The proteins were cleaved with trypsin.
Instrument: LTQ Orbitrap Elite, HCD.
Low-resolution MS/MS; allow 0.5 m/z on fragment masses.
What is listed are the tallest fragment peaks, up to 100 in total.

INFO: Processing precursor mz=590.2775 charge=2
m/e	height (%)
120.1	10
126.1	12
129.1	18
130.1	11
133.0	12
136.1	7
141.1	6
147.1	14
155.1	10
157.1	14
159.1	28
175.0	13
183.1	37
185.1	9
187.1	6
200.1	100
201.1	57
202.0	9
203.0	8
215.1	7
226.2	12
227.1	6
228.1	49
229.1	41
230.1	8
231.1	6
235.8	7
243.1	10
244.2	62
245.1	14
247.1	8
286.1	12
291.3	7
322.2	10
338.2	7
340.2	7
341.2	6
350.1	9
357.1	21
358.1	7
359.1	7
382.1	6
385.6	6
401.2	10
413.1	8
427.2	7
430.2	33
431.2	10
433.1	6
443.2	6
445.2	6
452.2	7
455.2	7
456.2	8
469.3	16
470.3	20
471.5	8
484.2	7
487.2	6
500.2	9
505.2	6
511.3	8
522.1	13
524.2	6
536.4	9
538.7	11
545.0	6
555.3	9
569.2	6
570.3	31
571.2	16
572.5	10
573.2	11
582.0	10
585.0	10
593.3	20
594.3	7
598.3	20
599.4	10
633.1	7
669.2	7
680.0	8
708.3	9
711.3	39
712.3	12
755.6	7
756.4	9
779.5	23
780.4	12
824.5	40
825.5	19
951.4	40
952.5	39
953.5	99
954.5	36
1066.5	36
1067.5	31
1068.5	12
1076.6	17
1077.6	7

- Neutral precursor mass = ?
  Evaluating 2 × (m/z − 1.00728) gives 1178.540 Da.

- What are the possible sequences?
  - LDGDWYWPK (confidence 0.99)

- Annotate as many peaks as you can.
  y1 at 147.1, y2 at 244.2, y3 at 430.2, y4 at 593.3, y5 at 779.5, y7 at 951.4, y8 at 1066.5, b3 at 286.1, b4 at 401.2, y1-H2O at 129.1, y2-H2O at 226.2, b5-H2O at 569.2, Imm-Y at 136.1, Imm-W at 159.1, y3 isotope at 431.2, y4 isotope at 594.3, y5 isotope at 780.4, y8 isotope at 1067.5

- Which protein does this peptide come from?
  Sulfatase-modifying factor enzyme-like domain-containing protein (Ccel_1865, B8I370, Ruminiclostridium cellulolyticum), residues 194 to 202.

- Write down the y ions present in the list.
  y1, y2, y3, y4, y5, y7 and y8.

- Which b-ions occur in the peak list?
  b3 and b4.

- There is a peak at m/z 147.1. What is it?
  At m/z 147.1: y1, corresponding to the last residue (K), charge 1+.